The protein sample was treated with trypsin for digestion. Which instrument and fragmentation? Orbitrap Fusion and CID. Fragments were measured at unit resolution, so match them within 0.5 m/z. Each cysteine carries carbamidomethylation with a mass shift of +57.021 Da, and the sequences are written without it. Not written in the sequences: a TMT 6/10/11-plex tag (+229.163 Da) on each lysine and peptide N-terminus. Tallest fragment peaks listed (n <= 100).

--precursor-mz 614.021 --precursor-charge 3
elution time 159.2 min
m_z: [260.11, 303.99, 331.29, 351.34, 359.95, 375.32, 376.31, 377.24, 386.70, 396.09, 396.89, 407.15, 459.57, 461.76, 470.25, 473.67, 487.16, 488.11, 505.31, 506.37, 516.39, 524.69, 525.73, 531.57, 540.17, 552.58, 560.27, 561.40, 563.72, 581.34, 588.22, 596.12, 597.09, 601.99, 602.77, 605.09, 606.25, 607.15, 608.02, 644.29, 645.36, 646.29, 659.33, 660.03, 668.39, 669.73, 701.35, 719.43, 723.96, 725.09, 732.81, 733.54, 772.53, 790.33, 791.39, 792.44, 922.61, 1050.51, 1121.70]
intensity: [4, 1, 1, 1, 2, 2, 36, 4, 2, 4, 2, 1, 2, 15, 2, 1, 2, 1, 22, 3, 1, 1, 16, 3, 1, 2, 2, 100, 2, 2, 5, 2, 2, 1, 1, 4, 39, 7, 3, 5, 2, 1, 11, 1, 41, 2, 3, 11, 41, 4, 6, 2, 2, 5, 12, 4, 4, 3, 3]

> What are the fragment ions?
y(1): 376.31
y(1) M+1: 377.24
b(6)++: 461.76
y(2): 505.31
y(2) M+1: 506.37
b(7)++ or y(7)++: 525.73
b(8)++: 561.40
y(3): 606.25
y(3) M+1: 607.15
b(4): 644.29
b(4) M+1: 645.36
b(10)-H2O++: 659.33
b(10)++: 668.39
y(4)-H2O: 701.35
y(4): 719.43
b(11)-H2O++: 723.96
b(11)++: 732.81
y(5): 790.33
b(5): 791.39
b(5) M+1: 792.44
b(6): 922.61
b(7): 1050.51
b(8): 1121.70

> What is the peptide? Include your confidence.
AVMLFMQAITEK, 99%

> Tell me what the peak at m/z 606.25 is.
Assignment for m/z 606.25: y(3), i.e. the last 3 residues (TEK), charge 1+.

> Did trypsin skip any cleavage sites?
No, none.